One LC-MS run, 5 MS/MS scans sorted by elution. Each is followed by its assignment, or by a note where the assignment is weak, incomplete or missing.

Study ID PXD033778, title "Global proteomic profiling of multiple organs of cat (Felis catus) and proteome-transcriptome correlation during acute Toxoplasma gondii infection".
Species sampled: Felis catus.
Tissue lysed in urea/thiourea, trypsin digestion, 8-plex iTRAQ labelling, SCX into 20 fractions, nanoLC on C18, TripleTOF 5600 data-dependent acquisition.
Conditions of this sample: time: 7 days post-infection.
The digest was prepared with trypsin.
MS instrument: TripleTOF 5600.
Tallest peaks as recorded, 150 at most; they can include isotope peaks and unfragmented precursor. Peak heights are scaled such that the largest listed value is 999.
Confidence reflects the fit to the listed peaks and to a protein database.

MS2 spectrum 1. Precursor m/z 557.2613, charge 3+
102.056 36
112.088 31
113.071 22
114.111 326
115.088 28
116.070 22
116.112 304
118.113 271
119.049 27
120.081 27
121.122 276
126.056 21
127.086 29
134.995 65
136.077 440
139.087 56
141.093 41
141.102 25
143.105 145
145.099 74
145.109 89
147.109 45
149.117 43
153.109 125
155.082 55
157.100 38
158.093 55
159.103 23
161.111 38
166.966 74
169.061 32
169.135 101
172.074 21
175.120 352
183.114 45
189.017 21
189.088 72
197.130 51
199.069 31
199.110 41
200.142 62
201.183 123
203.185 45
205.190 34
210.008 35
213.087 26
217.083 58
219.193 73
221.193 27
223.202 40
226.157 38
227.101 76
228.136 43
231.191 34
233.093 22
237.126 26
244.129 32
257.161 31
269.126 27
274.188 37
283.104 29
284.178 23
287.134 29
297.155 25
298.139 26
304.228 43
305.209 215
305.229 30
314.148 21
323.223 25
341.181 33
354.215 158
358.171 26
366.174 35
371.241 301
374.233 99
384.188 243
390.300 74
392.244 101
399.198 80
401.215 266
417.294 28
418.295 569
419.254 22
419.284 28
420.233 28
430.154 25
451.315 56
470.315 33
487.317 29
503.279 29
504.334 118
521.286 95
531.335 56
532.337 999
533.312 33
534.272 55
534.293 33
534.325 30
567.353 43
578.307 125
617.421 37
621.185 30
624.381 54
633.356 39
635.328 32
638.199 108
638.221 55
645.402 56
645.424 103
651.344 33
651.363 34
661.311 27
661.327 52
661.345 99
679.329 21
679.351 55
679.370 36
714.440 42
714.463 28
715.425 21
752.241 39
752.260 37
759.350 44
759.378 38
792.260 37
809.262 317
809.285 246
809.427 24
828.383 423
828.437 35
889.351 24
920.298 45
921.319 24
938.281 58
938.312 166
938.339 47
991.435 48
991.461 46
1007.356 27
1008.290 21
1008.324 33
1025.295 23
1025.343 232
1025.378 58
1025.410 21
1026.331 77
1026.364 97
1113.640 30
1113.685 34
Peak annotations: nothing assigned
Suggested sequence: unknown
Observed mass: 1668.762 Da

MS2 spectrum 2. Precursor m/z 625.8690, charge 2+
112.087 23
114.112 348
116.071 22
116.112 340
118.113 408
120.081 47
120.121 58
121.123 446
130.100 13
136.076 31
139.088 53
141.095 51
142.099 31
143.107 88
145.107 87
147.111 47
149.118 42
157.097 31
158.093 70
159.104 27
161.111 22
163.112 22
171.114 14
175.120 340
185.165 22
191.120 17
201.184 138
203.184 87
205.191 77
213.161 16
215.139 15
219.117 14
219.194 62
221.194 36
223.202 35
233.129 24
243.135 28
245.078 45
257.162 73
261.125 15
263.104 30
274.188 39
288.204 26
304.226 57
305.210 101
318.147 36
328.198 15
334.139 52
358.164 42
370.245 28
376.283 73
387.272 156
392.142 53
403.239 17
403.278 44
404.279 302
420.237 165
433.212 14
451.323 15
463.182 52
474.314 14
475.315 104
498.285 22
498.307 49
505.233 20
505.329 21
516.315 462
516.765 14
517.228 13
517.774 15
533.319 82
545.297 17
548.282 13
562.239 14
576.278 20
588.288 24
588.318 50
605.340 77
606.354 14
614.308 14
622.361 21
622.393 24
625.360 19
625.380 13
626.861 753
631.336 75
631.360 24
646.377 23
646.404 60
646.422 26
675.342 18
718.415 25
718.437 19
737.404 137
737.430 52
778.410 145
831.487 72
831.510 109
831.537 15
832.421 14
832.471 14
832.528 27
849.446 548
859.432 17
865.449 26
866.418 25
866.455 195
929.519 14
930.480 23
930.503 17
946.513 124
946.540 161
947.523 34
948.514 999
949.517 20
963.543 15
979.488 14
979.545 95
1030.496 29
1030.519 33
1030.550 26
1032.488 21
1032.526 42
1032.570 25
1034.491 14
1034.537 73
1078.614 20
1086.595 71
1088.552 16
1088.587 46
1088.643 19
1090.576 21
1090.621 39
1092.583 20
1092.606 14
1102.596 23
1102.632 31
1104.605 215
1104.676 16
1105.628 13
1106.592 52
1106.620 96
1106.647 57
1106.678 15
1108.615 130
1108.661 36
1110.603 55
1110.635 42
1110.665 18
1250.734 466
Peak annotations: 112.087 [Imm-R-NH3] | 114.112 [reporter] | 116.112 [reporter] | 118.113 [reporter] | 120.121 [reporter] | 121.123 [reporter] | 136.076 [Imm-Y] | 158.093 [y(1)-NH3+] | 175.120 [y(1)+] | 288.204 [y(2)+] | 305.210 [intact tag] | 328.198 [y(3)-NH3+] | 420.237 [b(1)+] | 505.329 [a(2)+] | 533.319 [b(2)+] | 588.318 [y(5)-NH3+] | 605.340 [y(5)+] | 646.404 [b(3)+] | 718.415 [y(6)+] | 831.510 [y(7)+] | 963.543 [b(6)+] | 1250.734 [parent+]
Suggested sequence: [iTRAQ8plex]-DLLPYGLR 60%
Observed mass: 1249.723 Da

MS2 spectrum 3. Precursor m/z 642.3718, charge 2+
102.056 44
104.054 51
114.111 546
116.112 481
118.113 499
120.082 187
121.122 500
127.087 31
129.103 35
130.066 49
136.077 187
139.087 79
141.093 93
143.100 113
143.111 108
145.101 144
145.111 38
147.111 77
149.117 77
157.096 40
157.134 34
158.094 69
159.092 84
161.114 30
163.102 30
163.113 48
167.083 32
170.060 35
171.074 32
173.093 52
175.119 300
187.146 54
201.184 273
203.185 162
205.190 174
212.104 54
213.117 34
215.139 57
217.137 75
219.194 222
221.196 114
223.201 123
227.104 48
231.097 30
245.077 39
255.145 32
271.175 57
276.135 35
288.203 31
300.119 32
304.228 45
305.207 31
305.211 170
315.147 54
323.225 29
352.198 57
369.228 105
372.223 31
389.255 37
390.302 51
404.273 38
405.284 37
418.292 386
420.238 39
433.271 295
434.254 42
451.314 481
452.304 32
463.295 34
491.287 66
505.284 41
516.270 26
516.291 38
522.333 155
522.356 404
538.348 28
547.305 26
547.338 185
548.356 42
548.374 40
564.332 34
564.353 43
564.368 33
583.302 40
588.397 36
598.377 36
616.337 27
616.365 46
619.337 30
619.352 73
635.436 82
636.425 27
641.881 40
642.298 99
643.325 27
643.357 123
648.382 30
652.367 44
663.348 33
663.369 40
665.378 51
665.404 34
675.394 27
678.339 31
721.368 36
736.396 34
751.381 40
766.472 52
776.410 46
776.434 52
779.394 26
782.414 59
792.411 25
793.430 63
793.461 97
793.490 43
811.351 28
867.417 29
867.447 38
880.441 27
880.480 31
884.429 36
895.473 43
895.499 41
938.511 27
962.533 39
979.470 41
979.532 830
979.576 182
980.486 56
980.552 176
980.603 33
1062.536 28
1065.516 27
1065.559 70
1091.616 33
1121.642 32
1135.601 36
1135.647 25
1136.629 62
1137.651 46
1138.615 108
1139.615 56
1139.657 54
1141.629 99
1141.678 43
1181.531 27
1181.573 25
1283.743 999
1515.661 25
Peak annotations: 114.111 [reporter] | 116.112 [reporter] | 118.113 [reporter] | 121.122 [reporter] | 136.077 [Imm-Y] | 158.094 [y(1)-NH3+] | 159.092 [Imm-W] | 175.119 [y(1)+] | 271.175 [y(2)-NH3+] | 288.203 [y(2)+] | 372.223 [y(3)-NH3+] | 389.255 [y(3)+] | 463.295 [a(1)+] | 491.287 [b(1)+] | 619.352 [b(2)+] | 648.382 [y(5)-NH3+] | 665.404 [y(5)+] | 776.434 [y(6)-NH3+] | 782.414 [b(3)+] | 793.461 [y(6)+] | 895.499 [b(4)+] | 979.532 [b(5)-NH3+] | 1091.616 [b(6)-H2O+] | 1283.743 [parent+]
Suggested sequence: [iTRAQ8plex]-WQYLTLR 30%
Observed mass: 1282.729 Da

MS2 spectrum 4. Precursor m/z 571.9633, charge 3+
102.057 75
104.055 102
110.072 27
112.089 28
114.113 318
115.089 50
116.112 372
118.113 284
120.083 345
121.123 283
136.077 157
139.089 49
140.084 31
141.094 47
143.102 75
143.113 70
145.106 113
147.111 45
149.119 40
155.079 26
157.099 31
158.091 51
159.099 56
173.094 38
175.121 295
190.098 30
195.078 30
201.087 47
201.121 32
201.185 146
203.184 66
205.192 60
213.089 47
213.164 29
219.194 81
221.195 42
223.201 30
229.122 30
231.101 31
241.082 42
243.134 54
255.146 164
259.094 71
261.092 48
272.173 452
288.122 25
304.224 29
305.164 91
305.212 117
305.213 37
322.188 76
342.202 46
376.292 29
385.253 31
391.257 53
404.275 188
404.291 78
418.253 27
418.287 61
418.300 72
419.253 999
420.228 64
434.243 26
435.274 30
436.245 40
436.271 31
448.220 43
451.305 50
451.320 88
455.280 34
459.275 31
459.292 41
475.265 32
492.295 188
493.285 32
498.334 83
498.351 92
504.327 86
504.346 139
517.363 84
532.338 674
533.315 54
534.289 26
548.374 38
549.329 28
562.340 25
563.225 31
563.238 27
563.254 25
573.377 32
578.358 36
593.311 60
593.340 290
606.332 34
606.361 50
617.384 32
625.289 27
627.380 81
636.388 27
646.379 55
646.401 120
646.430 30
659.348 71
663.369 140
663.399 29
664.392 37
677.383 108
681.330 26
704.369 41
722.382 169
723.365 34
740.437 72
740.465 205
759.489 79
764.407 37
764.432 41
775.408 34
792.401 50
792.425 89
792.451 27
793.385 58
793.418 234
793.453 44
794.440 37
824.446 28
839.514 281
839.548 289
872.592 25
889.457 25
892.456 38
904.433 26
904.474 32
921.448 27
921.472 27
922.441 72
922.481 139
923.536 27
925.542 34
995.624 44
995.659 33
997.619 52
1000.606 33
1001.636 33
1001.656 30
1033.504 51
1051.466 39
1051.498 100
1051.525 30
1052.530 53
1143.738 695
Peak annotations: nothing assigned
Suggested sequence: none found
Observed mass: 1712.868 Da

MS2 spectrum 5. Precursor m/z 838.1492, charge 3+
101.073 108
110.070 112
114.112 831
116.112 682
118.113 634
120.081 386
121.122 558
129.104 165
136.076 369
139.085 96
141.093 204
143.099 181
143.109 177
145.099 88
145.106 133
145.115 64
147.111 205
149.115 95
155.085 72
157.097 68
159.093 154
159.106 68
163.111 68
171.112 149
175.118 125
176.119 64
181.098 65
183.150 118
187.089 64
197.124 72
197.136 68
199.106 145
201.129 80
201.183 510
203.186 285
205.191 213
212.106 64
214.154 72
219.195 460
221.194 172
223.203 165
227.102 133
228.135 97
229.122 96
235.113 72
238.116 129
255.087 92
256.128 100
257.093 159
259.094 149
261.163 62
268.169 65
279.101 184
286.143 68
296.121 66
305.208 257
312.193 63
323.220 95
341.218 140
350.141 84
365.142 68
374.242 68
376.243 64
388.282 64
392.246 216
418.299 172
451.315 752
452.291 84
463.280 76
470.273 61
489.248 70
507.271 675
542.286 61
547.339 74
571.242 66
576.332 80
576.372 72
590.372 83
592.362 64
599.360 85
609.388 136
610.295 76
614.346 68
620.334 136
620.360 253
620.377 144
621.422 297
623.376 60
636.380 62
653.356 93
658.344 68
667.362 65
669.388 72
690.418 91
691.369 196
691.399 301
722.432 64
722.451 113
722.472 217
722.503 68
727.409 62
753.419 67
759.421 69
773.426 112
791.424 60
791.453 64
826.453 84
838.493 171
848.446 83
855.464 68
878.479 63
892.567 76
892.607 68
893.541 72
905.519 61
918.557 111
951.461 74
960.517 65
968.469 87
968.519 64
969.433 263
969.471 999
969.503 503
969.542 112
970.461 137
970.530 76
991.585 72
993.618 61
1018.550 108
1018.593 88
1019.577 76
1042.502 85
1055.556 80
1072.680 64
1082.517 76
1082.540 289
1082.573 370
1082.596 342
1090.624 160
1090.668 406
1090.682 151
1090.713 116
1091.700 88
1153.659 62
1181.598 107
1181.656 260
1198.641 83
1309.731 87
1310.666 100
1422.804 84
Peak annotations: nothing assigned
Suggested sequence: unassigned
Observed mass: 2511.426 Da